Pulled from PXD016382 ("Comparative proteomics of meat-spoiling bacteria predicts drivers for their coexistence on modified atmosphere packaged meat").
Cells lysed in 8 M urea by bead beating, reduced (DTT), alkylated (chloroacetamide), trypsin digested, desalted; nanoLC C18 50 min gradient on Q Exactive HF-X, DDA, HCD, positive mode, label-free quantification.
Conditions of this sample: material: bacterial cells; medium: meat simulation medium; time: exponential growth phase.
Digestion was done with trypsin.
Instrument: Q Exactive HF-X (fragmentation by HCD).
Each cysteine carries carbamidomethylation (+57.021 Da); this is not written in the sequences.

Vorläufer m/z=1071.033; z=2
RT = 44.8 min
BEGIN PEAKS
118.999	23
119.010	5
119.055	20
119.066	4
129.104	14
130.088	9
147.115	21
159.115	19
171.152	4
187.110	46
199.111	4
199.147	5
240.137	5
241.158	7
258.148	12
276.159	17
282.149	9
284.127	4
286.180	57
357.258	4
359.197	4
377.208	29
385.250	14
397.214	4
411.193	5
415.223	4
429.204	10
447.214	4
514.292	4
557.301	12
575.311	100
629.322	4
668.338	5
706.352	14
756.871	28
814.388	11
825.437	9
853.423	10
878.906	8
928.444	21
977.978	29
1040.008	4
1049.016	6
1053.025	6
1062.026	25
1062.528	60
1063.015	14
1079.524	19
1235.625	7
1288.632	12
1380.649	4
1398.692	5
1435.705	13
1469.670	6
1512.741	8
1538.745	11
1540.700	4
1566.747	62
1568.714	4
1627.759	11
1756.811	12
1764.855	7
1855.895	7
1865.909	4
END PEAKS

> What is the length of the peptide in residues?
It contains 18 residues.

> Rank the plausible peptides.
SVVVEDNYRPEFMPTTEK [firm, 99%]

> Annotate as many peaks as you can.
575.311 -> y5; 1566.747 -> b13; 1062.528 -> b9; 286.180 -> b3; 187.110 -> b2; 377.208 -> y3; 977.978 -> y16^2+; 756.871 -> y12^2+; 1062.026 -> parent-H2O^2+; 928.444 -> y15^2+; 147.115 -> y1; 159.115 -> a2; 1079.524 -> y9; 276.159 -> y2; 706.352 -> y6; 129.104 -> y1-H2O; 385.250 -> b4; 1435.705 -> b12; 258.148 -> y2-H2O; 557.301 -> y5-H2O; 1756.811 -> y14; 1288.632 -> b11; 1627.759 -> y13; 814.388 -> y13^2+; 1538.745 -> a13; 853.423 -> y7; 429.204 -> int(PTTE); 130.088 -> y1-NH3; 1512.741 -> y12; 878.906 -> y14^2+; 1764.855 -> b15; 1235.625 -> y10; 1398.692 -> y11; 199.147 -> int(VV); 514.292 -> b5; 1865.909 -> b16; 171.152 -> int(VV-CO); 629.322 -> b6; 199.111 -> int(PT); 359.197 -> y3-H2O

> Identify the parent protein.
FAD-dependent oxidoreductase (MX635_13905, A0AAW8RH31, Carnobacterium divergens), residues 355 to 372 (shared; other genes: 1).

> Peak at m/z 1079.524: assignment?
mz=1079.524; ion=y9; description=the last 9 residues (PEFMPTTEK), charge 1+